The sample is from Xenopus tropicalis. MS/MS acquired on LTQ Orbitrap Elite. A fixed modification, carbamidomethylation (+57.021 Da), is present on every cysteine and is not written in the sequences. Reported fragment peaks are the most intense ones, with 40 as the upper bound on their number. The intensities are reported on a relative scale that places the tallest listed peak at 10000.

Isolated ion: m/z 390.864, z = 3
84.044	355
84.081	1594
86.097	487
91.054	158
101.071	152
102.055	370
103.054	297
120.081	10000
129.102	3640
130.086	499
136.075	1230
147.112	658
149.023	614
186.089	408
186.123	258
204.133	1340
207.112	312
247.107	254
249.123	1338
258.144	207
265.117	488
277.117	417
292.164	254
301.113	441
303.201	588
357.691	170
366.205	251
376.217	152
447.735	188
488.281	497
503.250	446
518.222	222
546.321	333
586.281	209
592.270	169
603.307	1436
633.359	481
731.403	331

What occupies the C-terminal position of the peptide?
Residue: lysine (K).

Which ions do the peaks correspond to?
* 147.11 = y1
* 204.13 = y2
* 303.20 = y3
* 488.28 = y5
* 603.31 = y6
* 731.40 = y7
* 366.21 = y7^2
* 447.74 = y8^2
* 277.12 = b2
* 129.10 = y1-18
* 130.09 = y1-17
* 186.12 = y2-18
* 586.28 = y6-17
* 357.69 = y7-17^2
* 503.25 = y9-18^2
* 249.12 = a2
* 186.09 = internal-GQ
* 292.16 = internal-YK
* 301.11 = internal-N[+0.9840]GQ
* 84.04 = imm(E-18)
* 84.08 = imm(K-17)
* 101.07 = imm(Q)
* 102.06 = imm(E)
* 120.08 = imm(F)
* 136.08 = imm(Y)

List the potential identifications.
FEYKN[+0.9840]GQVGK (secure, 98%)